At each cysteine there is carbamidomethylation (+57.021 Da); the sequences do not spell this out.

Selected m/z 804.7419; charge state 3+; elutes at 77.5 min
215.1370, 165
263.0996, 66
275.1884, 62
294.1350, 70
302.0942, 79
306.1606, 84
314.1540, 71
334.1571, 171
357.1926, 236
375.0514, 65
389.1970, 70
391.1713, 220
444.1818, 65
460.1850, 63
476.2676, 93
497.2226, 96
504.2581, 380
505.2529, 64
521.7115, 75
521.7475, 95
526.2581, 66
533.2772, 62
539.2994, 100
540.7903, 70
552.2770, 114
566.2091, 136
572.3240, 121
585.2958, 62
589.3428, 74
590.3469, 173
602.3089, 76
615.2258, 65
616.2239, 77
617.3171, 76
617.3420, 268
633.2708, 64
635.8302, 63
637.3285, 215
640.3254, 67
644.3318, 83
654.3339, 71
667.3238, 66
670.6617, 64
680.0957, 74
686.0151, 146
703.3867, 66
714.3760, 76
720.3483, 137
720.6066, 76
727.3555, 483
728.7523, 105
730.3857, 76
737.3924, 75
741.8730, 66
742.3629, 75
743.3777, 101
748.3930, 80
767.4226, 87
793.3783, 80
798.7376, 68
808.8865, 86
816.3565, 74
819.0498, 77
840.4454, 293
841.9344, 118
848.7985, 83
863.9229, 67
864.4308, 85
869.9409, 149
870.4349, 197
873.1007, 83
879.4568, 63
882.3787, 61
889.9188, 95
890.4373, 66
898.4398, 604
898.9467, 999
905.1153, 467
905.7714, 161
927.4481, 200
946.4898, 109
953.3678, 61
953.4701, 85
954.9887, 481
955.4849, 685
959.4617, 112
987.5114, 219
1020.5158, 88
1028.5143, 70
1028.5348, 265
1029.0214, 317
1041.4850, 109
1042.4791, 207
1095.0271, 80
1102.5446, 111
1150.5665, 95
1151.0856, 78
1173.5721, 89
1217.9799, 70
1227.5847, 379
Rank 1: IGWFLGGQLNVSVNCLDQHVR, 0.99
Precursor mass error: -5.4 ppm | Intensity explained: 39% | Backbone bonds with an ion: 10 of 20 | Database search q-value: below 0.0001 | Measured neutral mass: 2411.204 Da | Residues the ladder does not order: I1-W3, G7-V11, S12-V13, Q18-R21
Matched peaks:
  539.2994 y4
  654.3339 y5
  767.4226 y6
  927.4481 y7
  1041.4850 y8
  1227.5847 y10
  869.9409 y15++
  898.4398 y16++
  954.9887 y17++
  1028.5143 y18++
  686.0151 y18+++
  357.1926 b3
  504.2581 b4
  617.3420 b5
  889.9188 y16-NH3++
  946.4898 y17-NH3++
  955.4849 b9-NH3
  589.3428 a5
  798.7376 parent-H2O+++
  870.4349 y15++ isotope
  898.9467 y16++ isotope

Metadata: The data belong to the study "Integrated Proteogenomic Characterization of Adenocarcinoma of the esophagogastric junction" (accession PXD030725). The specimen is from Homo sapiens. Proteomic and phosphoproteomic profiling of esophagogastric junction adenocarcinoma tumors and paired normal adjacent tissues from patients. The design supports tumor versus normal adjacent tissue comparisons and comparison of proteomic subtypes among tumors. The sample: material: esophagogastric junction tissue. Enzyme used for proteolysis: trypsin. The instrument in this experiment was autoflex.